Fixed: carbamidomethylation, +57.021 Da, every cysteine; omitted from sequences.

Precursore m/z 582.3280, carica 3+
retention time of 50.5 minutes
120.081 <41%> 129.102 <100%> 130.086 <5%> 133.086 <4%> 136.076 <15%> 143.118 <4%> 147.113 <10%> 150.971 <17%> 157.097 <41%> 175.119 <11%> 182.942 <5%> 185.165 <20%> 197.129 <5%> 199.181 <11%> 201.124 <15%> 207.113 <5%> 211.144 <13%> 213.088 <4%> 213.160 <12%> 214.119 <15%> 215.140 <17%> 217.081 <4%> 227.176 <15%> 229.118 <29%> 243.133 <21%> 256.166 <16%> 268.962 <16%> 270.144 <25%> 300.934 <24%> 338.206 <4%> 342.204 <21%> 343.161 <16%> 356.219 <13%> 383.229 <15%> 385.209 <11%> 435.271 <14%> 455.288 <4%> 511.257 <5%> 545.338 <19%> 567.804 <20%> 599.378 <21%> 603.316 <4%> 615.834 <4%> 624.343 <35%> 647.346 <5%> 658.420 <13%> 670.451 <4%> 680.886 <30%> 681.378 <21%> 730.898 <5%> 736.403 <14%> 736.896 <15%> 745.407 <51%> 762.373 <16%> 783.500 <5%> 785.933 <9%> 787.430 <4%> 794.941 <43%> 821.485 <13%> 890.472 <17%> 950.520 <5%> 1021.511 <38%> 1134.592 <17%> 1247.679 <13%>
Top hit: [Carbamyl]-IVEILLMKDRETNK
Conf.: 0.80
Other candidates: none of these (0.20)
Neutral mass: 1743.962 Da
Peak labels:
a1: 129.102
y1-NH3: 130.086
y1: 147.113
b1: 157.097
int. IL-CO: 199.181
int. VE-CO: 201.124
int. EI-CO: 215.140
int. IL: 227.176
int. VE: 229.118
int. EI: 243.133
b2: 256.166
int. EIL-H2O: 338.206
int. VEI: 342.204
int. EIL: 356.219
b3: 385.209
int. VEIL: 455.288
y8^2: 511.257
y9^2: 567.804
y10-NH3^2: 615.834
y10^2: 624.343
y5: 647.346
y11^2: 680.886
y12-H2O^2: 736.403
y12-NH3^2: 736.896
y12^2: 745.407
y6: 762.373
y13-H2O^2: 785.933
y13^2: 794.941
y7: 890.472
y8: 1021.511
y9: 1134.592
y10: 1247.679

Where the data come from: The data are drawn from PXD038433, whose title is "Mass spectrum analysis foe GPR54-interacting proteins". Sample origin: Mus musculus. Sample details: strain: RAW264.7; material: macrophage cell line whole-cell lysate; time: 20 minutes; extract: anti-Gpr54 immunoprecipitation, on-bead tryptic digest. Peptides were generated by digestion with trypsin. The measurements used Q Exactive as the mass spectrometer and HCD for fragmentation.